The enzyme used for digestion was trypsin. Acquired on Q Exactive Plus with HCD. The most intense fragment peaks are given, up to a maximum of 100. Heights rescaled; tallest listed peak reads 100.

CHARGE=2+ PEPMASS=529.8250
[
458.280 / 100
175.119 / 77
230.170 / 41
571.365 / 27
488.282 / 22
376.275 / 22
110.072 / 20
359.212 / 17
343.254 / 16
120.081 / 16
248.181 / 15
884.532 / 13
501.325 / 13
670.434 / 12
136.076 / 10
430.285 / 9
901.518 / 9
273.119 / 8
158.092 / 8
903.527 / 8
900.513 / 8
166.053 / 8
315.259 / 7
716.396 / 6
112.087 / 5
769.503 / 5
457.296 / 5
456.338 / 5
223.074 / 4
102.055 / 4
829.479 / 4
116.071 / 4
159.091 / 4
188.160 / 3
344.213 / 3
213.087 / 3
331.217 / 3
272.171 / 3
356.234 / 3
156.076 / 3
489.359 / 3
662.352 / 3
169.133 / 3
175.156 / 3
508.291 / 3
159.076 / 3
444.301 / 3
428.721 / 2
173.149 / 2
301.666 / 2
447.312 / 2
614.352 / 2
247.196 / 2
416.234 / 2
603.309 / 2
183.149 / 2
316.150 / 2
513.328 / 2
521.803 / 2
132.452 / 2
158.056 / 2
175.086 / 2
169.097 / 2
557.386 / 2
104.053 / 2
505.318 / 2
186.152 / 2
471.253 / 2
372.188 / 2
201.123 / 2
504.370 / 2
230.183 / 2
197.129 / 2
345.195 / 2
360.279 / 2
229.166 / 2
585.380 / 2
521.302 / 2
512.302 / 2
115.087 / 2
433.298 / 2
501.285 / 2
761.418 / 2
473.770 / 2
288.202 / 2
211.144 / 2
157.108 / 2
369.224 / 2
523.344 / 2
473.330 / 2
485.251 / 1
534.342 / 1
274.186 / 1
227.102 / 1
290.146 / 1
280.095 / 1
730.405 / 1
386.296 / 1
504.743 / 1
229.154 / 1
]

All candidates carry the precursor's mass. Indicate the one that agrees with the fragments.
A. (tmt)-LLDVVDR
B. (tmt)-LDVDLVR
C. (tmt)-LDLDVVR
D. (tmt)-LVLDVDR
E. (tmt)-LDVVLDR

Answer: A ((tmt)-LLDVVDR).

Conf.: high, 99%
Peak identities:
ion	m/z
immonium R-NH3	112.087
y1-H2O	157.108
y1-NH3	158.092
y1	175.119
whole tag	230.170
y2-NH3	273.119
y2	290.146
a1	315.259
b1	343.254
y3-NH3	372.188
b2	456.338
y4-NH3	471.253
y4	488.282
b3	571.365
y5	603.309
b4	670.434
y6	716.396
b5	769.503
b6	884.532